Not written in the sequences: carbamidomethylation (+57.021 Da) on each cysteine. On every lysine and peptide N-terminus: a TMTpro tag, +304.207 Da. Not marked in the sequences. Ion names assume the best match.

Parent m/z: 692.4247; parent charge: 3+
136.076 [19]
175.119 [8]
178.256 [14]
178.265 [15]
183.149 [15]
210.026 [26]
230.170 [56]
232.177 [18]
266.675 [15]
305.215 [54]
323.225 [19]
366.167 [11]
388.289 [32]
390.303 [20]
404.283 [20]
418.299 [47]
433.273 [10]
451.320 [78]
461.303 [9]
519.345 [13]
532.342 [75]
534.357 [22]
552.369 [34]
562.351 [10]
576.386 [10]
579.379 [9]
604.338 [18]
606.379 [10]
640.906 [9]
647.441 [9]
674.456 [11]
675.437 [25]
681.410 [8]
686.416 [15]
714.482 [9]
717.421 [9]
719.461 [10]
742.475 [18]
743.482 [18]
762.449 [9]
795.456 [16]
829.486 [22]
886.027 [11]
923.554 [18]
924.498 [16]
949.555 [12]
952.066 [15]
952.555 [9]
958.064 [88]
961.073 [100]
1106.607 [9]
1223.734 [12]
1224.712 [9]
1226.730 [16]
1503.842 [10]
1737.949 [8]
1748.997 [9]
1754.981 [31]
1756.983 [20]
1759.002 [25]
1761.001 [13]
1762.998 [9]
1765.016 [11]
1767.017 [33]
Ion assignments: 305.215 = intact tag; 390.303 = a1; 418.299 = b1; 451.320 = y1; 519.345 = b2; 534.357 = y2-H2O; 552.369 = y2; 576.386 = b5^2; 606.379 = b3; 640.906 = b6^2; 675.437 = int LKE; 681.410 = y3; 686.416 = p-H2O^3; 719.461 = b4; 762.449 = b8^2; 795.456 = y4; 829.486 = y9^2; 924.498 = y5
Peptide call: ITSLKENETK 0.99
Mass error: +3.2 ppm | Matched intensity: 31% | Species: Mus musculus | Observed mass: 2074.252 Da

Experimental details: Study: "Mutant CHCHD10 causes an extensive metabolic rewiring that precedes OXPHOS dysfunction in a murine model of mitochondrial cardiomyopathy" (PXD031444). The sample was prepared from Mus musculus. Digest: trypsin. Fragmentation: HCD; instrument: Orbitrap Fusion Lumos.